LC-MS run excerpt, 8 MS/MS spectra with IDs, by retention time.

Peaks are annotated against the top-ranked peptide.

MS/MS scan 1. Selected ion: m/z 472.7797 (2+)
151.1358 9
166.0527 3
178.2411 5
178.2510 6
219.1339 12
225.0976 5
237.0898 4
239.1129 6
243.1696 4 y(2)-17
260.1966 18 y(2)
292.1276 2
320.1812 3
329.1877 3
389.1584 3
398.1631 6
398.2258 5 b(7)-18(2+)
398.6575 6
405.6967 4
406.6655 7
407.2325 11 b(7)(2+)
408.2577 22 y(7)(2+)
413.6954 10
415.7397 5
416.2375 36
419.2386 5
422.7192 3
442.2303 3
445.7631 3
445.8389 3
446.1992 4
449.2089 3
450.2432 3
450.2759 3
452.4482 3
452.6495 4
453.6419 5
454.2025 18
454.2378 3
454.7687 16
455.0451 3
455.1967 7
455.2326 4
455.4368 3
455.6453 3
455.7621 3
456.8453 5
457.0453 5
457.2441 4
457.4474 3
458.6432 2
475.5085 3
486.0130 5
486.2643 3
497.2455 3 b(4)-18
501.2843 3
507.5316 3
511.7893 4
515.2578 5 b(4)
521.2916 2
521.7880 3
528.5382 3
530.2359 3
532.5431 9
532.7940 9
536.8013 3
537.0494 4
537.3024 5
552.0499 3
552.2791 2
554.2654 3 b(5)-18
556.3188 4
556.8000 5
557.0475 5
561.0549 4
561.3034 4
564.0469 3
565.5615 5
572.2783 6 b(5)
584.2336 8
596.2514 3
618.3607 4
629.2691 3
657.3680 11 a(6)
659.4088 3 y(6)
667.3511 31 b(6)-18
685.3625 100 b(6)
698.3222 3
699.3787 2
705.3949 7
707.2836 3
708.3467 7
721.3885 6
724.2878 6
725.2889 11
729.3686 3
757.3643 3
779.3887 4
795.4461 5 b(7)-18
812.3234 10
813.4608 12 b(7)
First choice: ERTQGIKL (99%)
Calculated mass: 943.5451 Da
Precursor mass error: -0.2 ppm
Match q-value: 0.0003
Source protein: Proteasome activator complex subunit 4 (PSME4, Q14997)
Neutral mass: 943.545 Da

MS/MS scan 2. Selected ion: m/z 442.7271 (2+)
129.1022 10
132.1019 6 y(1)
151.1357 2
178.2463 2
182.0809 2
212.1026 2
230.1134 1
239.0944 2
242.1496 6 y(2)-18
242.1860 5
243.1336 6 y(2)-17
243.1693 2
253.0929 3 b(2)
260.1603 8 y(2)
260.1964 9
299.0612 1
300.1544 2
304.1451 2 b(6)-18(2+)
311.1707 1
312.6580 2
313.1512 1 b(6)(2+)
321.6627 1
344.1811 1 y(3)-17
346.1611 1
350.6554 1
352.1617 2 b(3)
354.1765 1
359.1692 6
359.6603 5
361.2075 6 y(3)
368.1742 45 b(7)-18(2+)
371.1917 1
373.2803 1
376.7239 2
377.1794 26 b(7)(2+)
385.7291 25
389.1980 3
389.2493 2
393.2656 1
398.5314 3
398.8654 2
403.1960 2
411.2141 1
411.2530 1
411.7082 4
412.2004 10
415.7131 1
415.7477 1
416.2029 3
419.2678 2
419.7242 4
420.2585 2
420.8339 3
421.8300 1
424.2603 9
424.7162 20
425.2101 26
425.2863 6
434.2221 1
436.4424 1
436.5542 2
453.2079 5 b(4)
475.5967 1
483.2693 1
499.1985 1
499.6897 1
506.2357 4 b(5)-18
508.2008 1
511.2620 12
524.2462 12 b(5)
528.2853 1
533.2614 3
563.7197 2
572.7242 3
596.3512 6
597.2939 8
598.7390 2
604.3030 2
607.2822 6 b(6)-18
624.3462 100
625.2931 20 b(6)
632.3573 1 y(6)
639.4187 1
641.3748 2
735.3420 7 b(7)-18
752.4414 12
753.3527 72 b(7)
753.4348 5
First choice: DHVTATQL (99%)
Calculated mass: 883.4399 Da
Precursor mass error: -0.3 ppm
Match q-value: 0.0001
Source protein: Lipopolysaccharide-responsive and beige-like anchor protein (LRBA, P50851)
Neutral mass: 883.440 Da

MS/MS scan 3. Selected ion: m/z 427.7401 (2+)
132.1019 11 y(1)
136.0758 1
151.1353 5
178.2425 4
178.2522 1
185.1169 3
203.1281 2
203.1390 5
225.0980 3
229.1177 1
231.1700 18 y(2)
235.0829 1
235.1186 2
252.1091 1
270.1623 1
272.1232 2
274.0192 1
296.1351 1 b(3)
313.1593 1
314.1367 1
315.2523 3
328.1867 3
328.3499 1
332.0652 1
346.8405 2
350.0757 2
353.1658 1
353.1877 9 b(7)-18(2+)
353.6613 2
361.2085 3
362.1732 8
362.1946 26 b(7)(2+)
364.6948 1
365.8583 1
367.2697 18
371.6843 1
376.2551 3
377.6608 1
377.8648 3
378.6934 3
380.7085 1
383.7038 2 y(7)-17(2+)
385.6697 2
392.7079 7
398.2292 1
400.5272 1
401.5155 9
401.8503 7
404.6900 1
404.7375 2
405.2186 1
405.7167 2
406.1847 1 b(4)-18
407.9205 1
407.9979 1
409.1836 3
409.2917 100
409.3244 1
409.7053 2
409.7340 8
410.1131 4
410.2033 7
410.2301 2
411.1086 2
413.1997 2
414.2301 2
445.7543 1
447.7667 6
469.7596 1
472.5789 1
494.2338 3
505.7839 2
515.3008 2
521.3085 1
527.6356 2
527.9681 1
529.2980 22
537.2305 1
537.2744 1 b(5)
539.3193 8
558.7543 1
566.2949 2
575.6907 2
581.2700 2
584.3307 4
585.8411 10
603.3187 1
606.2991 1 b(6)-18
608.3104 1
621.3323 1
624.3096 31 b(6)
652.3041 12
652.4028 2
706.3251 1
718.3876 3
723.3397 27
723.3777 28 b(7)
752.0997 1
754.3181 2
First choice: AHSQLSVL (90%)
Calculated mass: 853.4658 Da
Precursor mass error: -0.1 ppm
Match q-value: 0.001
Source protein: Leucine-rich repeats and immunoglobulin-like domains protein 1 (LRIG1, Q96JA1)
Neutral mass: 853.466 Da

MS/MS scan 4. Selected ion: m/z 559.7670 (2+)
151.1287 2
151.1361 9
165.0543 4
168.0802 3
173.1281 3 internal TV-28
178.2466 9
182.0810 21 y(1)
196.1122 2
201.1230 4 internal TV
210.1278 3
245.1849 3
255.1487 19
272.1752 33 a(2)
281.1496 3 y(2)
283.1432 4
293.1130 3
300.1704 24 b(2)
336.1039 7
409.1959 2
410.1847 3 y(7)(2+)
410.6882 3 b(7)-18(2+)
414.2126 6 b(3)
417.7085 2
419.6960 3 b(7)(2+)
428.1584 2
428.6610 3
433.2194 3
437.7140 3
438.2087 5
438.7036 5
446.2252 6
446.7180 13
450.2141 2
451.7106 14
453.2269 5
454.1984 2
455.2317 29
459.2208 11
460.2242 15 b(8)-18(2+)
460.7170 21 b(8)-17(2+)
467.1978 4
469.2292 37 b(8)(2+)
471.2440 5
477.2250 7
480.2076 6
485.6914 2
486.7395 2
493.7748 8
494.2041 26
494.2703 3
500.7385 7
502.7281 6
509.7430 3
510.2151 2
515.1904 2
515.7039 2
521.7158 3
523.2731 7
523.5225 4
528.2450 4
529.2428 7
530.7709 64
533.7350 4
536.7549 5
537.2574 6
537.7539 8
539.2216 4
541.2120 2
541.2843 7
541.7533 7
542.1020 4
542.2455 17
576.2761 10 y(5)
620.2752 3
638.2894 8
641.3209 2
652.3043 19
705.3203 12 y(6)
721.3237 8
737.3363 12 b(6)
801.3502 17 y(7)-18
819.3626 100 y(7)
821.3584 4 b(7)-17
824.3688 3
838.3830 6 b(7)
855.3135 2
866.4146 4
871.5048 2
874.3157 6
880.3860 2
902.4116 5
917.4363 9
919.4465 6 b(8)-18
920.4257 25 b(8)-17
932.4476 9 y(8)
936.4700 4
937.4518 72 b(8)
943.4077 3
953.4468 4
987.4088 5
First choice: WLNEGHTVY (99%)
Calculated mass: 1117.5193 Da
Precursor mass error: +0.2 ppm
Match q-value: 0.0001
Source protein: Leukotriene A-4 hydrolase (LTA4H, P09960)
Neutral mass: 1117.519 Da

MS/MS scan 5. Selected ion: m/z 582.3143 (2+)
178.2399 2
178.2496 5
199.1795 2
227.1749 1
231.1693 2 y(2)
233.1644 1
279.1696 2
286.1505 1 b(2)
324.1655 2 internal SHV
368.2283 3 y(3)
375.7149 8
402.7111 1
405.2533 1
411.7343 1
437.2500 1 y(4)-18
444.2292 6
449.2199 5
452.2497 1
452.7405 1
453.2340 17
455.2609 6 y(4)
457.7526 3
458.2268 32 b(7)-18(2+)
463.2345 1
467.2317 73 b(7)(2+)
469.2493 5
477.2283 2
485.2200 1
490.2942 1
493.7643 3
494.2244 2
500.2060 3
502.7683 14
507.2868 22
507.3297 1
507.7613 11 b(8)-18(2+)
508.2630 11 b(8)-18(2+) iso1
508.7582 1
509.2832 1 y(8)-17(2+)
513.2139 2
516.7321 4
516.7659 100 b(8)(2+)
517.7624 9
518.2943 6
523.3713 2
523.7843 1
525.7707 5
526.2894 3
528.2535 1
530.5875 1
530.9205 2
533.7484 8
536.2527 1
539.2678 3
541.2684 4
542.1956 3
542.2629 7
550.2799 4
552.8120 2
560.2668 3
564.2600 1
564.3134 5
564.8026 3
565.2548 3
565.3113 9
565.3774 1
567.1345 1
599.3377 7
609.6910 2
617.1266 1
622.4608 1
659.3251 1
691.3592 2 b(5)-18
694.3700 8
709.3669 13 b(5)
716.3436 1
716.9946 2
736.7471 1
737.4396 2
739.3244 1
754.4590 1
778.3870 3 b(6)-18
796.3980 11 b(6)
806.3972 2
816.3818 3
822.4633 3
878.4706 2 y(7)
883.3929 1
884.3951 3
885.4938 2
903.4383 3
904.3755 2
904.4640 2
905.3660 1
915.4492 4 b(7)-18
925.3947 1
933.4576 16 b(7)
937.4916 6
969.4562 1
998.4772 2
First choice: ERYFISHVL (99%)
Calculated mass: 1162.6135 Da
Precursor mass error: +0.5 ppm
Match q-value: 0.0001
Source protein: Ribonucleoside-diphosphate reductase subunit M2 (RRM2, P31350)
Neutral mass: 1162.614 Da

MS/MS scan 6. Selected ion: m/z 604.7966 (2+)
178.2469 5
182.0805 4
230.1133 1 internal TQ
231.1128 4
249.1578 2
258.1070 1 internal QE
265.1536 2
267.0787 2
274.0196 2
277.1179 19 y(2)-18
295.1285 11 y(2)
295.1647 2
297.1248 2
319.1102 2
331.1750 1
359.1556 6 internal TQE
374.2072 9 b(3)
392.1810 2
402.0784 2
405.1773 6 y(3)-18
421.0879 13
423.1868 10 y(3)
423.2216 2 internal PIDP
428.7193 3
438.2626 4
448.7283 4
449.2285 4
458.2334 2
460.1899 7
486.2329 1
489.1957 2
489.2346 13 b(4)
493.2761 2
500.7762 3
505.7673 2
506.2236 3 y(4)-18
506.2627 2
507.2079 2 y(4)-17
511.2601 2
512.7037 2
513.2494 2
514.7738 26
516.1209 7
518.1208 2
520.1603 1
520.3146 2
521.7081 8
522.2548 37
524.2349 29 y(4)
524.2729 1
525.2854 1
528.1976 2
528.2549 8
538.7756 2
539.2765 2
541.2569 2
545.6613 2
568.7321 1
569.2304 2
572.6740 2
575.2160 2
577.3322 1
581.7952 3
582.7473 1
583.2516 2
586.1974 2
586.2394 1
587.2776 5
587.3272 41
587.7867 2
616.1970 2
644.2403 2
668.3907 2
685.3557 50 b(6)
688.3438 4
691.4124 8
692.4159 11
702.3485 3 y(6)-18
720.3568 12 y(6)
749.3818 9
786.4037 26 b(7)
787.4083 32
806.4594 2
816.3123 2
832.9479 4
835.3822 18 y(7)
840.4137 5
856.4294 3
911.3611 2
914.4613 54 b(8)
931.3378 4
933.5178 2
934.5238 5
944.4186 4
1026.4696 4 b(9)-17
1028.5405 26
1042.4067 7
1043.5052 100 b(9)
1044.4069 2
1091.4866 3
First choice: YPIDPVTQEF (98%)
Calculated mass: 1207.5761 Da
Precursor mass error: +2.1 ppm
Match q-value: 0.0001
Source protein: Lymphoid-specific helicase (HELLS, Q9NRZ9)
Neutral mass: 1207.579 Da

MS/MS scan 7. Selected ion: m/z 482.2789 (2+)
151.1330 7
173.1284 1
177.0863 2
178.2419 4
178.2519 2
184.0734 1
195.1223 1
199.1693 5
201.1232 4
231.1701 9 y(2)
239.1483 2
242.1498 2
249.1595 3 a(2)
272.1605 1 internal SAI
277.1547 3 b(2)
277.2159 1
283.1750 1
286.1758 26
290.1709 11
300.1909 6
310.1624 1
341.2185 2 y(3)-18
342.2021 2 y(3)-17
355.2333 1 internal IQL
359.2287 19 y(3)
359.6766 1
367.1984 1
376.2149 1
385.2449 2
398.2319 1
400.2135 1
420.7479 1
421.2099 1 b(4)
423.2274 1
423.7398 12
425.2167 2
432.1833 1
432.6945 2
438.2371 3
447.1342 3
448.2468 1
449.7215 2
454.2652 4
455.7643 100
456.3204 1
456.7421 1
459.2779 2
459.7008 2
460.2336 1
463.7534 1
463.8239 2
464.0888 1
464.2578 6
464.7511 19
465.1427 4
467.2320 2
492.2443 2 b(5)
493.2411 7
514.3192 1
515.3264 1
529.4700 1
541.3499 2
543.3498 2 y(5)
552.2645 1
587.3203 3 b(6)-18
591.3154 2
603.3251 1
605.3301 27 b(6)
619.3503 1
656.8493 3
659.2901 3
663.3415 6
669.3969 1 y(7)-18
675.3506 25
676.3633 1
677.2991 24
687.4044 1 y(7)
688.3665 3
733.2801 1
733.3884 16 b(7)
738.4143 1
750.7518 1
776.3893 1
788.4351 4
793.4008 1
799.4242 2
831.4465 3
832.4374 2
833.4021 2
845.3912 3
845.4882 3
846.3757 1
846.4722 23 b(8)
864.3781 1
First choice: YLGSAIQLV (99%)
Calculated mass: 962.5437 Da
Precursor mass error: -0.5 ppm
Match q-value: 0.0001
Source protein: Nucleolar complex protein 2 homolog (NOC2L, Q9Y3T9)
Neutral mass: 962.543 Da
Probable co-eluting peptide: YLPPGFLSA, 2+, precursor 482.76. Ions: y(2) at 177.09 | y(3) at 290.17 | y(6) at 591.32 | b(6) at 675.35 | y(7) at 688.37 | b(7) at 788.44

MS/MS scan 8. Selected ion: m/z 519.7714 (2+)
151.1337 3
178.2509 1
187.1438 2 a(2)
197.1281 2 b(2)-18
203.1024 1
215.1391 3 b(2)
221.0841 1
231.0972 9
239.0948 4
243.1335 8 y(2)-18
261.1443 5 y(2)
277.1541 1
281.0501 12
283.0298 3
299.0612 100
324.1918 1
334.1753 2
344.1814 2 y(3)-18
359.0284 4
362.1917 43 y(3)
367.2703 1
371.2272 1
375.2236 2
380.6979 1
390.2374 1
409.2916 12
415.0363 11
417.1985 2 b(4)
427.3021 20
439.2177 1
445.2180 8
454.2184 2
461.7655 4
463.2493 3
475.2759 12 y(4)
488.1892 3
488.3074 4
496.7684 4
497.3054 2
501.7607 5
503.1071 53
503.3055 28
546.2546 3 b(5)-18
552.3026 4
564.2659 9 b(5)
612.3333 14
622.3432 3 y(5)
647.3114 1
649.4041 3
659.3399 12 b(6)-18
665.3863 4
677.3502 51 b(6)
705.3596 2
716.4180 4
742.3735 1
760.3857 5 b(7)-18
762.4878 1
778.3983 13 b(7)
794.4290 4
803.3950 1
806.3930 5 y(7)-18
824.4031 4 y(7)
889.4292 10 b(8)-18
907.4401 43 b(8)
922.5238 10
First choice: TLSDFLTEI (99%)
Calculated mass: 1037.5281 Da
Precursor mass error: +0.1 ppm
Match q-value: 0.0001
Source protein: Zinc finger BED domain-containing protein 5 (ZBED5, Q49AG3)
Neutral mass: 1037.528 Da

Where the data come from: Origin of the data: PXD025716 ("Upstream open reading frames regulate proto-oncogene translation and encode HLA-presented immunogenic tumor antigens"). The sample is from Homo sapiens. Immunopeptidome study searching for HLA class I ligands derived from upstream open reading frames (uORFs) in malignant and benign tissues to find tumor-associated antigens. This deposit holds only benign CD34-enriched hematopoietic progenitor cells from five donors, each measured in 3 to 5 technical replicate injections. Experimental condition: material: CD34-enriched hematopoietic progenitor cells from mobilized blood; clinical group: benign (no hematological malignancy); extract: HLA class I peptides (W6/32 immunoaffinity); method: nano-LC-MS/MS, Orbitrap Fusion Lumos, CID, positive. The workflow contained no protease digestion step. Spectra were acquired by CID fragmentation.